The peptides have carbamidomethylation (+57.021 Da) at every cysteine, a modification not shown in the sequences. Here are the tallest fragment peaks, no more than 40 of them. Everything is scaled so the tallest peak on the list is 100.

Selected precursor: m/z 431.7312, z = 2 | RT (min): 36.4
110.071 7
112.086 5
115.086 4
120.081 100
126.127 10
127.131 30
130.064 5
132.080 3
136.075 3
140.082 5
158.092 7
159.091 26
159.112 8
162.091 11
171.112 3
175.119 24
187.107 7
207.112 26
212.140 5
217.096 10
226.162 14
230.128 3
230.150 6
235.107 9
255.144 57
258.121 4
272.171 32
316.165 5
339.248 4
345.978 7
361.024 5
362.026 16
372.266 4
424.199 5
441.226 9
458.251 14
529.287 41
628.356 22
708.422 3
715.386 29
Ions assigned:
- 175.12: y_1 +R
- 272.17: y_2 +P
- 458.25: y_3 +W
- 529.29: y_4 +A
- 628.36: y_5 +V
- 715.39: y_6 +S
- 235.11: b_2 +FS
- 158.09: y_1-NH3
- 255.14: y_2-NH3
- 441.23: y_3-NH3
- 217.10: b_2-H2O
- 316.17: b_3-H2O
- 207.11: a_2
- 159.11: SV-CO internal
- 171.11: VA internal
- 187.11: SV internal
- 230.13: AW-CO internal
- 258.12: AW internal
- 112.09: Imm-R-NH3
- 120.08: Imm-F
- 159.09: Imm-W
Candidates: {"FSVAWPR": "near certain, 99%"}
Mods: none | Formula: C42H59N11O9 | Mass error: -2.2 ppm | Intensity explained: 75% | Cleavages seen: 6 of 6 | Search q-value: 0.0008 | Protein match: Beta-glucosidase (KCV87_11745, A0AA45LAF0) | Measured neutral mass: 861.448 Da | Order not fixed by the main ion series: none

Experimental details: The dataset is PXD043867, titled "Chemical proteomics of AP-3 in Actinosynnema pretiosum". The biological material was derived from Actinosynnema pretiosum. The sample: strain: ATCC 31280; material: mycelium cell lysate; genotype: wild type; extract: photoaffinity probe pull-down, streptavidin enrichment; tmt mix: dead-YNE control probe (126) and QG-YNE AP-3 probe (127). Protein cleavage by trypsin. Instrument: Orbitrap Fusion Lumos, HCD.